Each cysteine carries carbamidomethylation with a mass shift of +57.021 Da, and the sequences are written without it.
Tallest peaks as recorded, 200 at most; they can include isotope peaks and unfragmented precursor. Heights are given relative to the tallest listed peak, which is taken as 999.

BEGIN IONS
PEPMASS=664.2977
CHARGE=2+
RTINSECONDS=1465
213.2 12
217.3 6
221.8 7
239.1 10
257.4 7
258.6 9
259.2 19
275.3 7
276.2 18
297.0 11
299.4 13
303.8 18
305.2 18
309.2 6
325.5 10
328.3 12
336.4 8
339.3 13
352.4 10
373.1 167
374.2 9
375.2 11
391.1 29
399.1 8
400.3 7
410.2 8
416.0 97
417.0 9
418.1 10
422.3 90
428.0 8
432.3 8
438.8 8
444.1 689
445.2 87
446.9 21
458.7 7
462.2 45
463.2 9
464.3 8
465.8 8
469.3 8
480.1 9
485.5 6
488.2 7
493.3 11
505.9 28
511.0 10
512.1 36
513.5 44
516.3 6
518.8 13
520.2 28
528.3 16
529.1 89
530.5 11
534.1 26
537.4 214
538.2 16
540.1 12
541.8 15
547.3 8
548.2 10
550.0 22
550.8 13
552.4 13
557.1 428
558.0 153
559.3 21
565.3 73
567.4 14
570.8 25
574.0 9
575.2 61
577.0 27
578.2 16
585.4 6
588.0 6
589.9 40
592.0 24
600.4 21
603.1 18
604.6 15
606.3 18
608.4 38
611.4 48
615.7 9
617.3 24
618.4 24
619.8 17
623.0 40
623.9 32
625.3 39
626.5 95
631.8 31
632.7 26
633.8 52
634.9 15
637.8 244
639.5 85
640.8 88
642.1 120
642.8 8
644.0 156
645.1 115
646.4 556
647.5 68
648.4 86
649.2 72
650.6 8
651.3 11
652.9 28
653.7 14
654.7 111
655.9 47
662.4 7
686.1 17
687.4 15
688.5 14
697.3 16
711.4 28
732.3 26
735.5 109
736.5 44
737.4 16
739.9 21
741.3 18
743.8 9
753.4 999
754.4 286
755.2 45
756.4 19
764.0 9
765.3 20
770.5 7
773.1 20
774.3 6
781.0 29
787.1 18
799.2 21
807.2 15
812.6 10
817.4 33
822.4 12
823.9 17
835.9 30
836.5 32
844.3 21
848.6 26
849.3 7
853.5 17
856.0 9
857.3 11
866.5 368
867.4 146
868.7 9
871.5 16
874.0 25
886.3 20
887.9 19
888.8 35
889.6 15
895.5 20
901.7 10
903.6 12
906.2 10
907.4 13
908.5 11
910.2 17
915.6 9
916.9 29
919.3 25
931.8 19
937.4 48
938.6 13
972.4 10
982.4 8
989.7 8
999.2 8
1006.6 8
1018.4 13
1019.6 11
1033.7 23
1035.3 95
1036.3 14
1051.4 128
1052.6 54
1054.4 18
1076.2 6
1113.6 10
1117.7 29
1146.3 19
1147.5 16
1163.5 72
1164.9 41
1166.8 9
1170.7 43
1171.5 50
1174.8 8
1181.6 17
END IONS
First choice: EM[+15.9949]NALSEDFQK
Certainty: 99%
Mods: oxidation on M2
Molecular formula: C55H86N14O22S
Error: +3.5 ppm
Backbone bonds with an ion: 6 of 10
Protein match: Nuclear segregation protein (Tb10.61.2670, Q388I7)
Organism: Trypanosoma brucei
Neutral mass: 1326.581 Da
Peak annotations: y3+ at 422.3; y4+ at 537.4; y6+ at 753.4; y7+ at 866.5; y8+ at 937.4; y9+ at 1051.4; b3+ at 391.1; b4+ at 462.2; y5-H2O+ at 648.4; y7-H2O+ at 848.6; b3-H2O+ at 373.1; b4-H2O+ at 444.1; b10-H2O+ at 1163.5; b4+ M+1 at 463.2; y6+ M+1 at 754.4; y7+ M+1 at 867.4; y8+ M+1 at 938.6; y9+ M+1 at 1052.6

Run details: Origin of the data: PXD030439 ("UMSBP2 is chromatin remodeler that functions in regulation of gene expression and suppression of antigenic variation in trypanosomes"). The sample under study is from Trypanosoma brucei. The sample: material: cell lysate; treatment: affinity pull-down with TbUMSBP2 bait; extract: high-salt eluate, SDS-PAGE gel band, tryptic digest. Protein digestion was performed with trypsin. The measurements used LTQ Orbitrap as the mass spectrometer and CID for fragmentation. Expect fragment mass errors of up to 0.5 m/z.